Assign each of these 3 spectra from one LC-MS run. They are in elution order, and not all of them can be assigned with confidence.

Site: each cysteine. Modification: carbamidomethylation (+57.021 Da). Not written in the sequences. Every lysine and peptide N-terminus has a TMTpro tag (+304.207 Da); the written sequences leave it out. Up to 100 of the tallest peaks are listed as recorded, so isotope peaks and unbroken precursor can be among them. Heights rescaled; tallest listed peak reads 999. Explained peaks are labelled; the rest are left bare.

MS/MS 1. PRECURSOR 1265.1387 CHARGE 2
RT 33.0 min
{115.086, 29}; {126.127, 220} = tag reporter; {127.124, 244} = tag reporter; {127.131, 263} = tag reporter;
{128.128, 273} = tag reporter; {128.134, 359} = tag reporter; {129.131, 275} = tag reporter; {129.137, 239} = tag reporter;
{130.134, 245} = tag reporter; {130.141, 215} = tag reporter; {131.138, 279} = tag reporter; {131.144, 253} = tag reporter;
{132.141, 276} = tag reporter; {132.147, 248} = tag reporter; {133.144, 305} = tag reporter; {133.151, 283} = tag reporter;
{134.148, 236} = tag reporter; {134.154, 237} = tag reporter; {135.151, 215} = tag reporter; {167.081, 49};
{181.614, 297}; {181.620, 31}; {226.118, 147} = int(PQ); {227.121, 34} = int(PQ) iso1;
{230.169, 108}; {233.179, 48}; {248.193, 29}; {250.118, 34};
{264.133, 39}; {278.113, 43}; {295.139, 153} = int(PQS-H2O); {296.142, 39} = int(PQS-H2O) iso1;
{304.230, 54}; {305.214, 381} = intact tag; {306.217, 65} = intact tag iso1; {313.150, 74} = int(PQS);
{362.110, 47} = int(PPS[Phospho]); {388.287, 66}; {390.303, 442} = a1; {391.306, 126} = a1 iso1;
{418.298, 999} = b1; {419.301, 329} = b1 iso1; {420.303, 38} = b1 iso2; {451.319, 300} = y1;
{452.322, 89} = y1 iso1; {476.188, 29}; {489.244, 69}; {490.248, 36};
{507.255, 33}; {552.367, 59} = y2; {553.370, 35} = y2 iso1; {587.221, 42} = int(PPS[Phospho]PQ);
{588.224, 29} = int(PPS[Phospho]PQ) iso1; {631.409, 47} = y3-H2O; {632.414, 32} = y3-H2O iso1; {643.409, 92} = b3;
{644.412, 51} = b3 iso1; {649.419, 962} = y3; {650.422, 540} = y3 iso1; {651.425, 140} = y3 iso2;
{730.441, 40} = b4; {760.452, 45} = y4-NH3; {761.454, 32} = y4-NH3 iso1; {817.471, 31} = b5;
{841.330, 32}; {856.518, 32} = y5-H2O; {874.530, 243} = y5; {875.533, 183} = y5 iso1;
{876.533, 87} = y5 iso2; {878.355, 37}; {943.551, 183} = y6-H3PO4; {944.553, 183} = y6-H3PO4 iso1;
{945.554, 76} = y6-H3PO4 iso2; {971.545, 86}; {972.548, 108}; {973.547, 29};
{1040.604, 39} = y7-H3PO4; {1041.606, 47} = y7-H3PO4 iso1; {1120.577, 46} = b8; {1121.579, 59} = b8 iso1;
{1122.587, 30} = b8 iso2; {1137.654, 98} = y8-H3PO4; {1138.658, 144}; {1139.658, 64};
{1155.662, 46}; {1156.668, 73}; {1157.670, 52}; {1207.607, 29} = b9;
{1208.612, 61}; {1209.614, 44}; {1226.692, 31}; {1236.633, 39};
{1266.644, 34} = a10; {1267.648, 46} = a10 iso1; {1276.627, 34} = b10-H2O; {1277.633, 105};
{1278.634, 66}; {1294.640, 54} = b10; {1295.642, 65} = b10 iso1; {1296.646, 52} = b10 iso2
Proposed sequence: LPQSSSSESSPPS[Phospho]PQPTK, probability 99%
PTMs: phosphorylation on S13 | Measured neutral mass: 2528.263 Da

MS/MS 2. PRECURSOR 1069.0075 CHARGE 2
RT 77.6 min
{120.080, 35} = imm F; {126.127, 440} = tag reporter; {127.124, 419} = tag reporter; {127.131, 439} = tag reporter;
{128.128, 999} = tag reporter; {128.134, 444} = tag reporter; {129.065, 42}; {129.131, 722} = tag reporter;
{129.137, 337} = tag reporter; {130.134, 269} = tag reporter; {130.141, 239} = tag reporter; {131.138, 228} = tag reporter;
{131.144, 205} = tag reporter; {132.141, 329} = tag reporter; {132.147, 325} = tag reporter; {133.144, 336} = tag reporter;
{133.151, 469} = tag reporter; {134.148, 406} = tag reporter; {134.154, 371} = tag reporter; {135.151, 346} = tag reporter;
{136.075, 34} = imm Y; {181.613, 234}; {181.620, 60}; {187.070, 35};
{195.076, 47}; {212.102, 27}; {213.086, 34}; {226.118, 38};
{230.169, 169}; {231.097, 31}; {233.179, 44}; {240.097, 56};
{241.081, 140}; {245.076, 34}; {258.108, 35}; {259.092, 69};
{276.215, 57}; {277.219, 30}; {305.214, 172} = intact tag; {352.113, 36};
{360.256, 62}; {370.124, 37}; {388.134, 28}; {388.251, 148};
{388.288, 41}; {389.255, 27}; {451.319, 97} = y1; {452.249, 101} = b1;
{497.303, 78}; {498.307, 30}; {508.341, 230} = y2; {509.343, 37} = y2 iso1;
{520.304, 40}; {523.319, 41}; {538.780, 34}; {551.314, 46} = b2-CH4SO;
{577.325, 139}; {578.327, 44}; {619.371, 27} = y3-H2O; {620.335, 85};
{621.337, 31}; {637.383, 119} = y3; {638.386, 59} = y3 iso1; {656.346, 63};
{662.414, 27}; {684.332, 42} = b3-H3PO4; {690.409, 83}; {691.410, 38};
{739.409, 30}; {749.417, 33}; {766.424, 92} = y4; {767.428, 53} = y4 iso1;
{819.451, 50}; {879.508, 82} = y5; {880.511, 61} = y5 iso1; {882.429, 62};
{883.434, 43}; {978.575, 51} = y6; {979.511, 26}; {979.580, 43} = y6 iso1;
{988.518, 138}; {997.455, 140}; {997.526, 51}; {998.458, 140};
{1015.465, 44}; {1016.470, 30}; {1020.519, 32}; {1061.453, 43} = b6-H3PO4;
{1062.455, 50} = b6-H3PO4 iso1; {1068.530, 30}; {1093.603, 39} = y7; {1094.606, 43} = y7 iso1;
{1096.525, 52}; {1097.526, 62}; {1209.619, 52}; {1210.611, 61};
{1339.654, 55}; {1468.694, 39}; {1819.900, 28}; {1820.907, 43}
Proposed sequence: M[Oxidation]YS[Phospho]FDDVLEEGK, probability 99%
PTMs: oxidation on M1 and phosphorylation on S3 | Measured neutral mass: 2136.000 Da

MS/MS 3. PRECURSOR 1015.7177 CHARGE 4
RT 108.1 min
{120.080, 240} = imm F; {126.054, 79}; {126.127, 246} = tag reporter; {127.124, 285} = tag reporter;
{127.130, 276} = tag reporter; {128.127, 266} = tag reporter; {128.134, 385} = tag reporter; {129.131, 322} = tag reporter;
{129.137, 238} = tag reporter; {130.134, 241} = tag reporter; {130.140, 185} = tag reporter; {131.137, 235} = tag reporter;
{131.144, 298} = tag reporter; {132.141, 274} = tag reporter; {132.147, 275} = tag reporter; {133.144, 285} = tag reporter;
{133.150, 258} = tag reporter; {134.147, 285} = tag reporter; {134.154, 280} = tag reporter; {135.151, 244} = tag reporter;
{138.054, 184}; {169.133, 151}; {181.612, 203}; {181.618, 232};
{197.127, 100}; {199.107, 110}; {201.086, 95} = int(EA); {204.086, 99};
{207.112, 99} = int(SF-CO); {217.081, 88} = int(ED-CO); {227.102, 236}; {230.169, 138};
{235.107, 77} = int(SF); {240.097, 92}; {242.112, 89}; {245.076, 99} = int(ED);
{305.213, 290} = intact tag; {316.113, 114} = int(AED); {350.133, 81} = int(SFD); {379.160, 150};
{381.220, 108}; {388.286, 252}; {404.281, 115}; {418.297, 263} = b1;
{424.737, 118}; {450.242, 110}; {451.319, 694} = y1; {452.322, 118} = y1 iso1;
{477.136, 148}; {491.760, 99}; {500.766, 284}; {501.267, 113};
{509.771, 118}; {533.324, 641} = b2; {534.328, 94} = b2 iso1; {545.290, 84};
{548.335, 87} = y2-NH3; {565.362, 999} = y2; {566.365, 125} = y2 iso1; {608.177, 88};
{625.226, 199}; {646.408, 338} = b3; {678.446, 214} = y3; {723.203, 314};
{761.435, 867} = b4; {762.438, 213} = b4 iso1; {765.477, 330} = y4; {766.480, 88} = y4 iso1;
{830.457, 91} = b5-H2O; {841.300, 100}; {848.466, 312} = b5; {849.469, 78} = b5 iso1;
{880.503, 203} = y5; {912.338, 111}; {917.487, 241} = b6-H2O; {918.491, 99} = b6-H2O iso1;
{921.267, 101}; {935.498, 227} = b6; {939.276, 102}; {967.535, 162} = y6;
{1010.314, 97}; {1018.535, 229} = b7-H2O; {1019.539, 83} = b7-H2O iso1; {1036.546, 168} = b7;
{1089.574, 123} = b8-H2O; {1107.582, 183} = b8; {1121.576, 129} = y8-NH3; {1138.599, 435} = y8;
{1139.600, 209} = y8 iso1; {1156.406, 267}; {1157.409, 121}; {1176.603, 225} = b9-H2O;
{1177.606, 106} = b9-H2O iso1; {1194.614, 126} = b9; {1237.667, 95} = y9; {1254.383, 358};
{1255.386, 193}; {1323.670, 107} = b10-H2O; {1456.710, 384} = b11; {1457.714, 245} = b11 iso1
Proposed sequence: LDLDSSTASFDPPSDMDS[Phospho]EAEDLVGNSDSLNK, probability 50%; else LDLDSSTASFDPPS[Phospho]DMDSEAEDLVGNSDSLNK, probability 50%
Measured neutral mass: 4058.842 Da

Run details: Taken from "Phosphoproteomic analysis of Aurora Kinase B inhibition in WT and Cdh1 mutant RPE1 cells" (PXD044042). Sampled organism(s): Homo sapiens. Experimental condition: strain: RPE1; material: cells; tmt mix: wild type and Cdh1 mutant, barasertib and untreated. Digest: trypsin. MS instrument: Orbitrap Eclipse | fragmentation: HCD.